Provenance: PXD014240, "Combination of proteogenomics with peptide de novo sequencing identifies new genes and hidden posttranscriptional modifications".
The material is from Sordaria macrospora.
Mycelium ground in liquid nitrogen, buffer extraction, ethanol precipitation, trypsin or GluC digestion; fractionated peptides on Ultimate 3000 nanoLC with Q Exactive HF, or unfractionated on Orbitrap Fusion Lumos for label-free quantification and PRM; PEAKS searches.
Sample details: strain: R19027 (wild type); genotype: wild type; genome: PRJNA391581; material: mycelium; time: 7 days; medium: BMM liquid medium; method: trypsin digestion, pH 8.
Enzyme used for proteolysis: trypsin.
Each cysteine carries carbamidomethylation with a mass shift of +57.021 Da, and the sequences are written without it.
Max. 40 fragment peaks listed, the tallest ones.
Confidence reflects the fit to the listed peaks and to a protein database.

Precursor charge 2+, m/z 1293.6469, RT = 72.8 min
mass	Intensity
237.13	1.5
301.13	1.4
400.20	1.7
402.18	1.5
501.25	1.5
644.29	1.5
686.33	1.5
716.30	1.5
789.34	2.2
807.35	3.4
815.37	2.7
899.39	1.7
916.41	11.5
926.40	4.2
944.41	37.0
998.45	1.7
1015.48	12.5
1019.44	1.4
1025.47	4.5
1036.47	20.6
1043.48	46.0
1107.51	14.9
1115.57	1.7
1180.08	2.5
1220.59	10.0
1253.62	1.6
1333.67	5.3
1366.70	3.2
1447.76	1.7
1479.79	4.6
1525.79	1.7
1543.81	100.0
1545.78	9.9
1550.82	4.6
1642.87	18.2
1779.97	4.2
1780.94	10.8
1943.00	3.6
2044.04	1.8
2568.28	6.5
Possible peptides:
- VEEGQTYHVPLLLAPYSYSTYR (90%)
Modifications: none; Elemental formula: C120H176N28O36; Theoretical neutral mass: 2585.2802 Da; Error: -0.4 ppm
Matched peaks: 237.13: int. HV, 301.13: int. YH, 400.20: int. YHV, 402.18: int. TYH, 501.25: int. TYHV, 644.29: b6, 789.34: b7-H2O, 807.35: b7, 916.41: a8, 926.40: b8-H2O, 944.41: b8, 1015.48: a9, 1019.44: y8-NH3, 1025.47: b9-H2O, 1036.47: y8, 1043.48: b9, 1107.51: y9, 1220.59: y10, 1253.62: b11, 1333.67: y11, 1366.70: b12, 1479.79: b13, 1525.79: y13-H2O, 1543.81: y13, 1550.82: b14, 1642.87: y14, 1943.00: y16, 2044.04: y17